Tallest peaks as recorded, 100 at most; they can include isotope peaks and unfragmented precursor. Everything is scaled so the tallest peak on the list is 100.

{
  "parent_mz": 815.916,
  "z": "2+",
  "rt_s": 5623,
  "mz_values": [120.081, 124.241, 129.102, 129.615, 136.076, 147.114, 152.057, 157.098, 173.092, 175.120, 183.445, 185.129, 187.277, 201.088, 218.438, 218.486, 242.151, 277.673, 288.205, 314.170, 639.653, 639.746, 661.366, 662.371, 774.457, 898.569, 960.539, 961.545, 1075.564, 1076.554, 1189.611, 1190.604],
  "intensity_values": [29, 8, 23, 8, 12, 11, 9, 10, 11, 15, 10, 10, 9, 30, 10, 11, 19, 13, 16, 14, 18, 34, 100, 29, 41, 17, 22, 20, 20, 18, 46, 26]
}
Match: EALQNDWLPFELR (prob. 0.99)
Molecular formula: C75H111N19O22
Bonds covered: 9 of 12
Protein match: UBX domain-containing protein 6 (Ubxn6, Q99PL6)
Position in protein: 368-380
Observed mass: 1629.817 Da
Order not fixed by the main ion series: E1-A2, P9-E11
Labelled peaks:
120.081	immonium F
173.092	a2
175.120	y1
185.129	internal AL
201.088	b2
242.151	internal LQ
288.205	y2
314.170	b3
661.366	y5
662.371	y5 M+1
774.457	y6
960.539	y7
961.545	y7 M+1
1075.564	y8
1189.611	y9
1190.604	y9 M+1

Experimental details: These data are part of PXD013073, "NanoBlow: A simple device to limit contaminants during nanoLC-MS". The sample was taken from Mus musculus. Conditions of this sample: material: brain tryptic digest; dose: 100 ng peptide injected. Enzymatic digestion was performed using trypsin. Mass spectrometer Q Exactive, fragmentation HCD.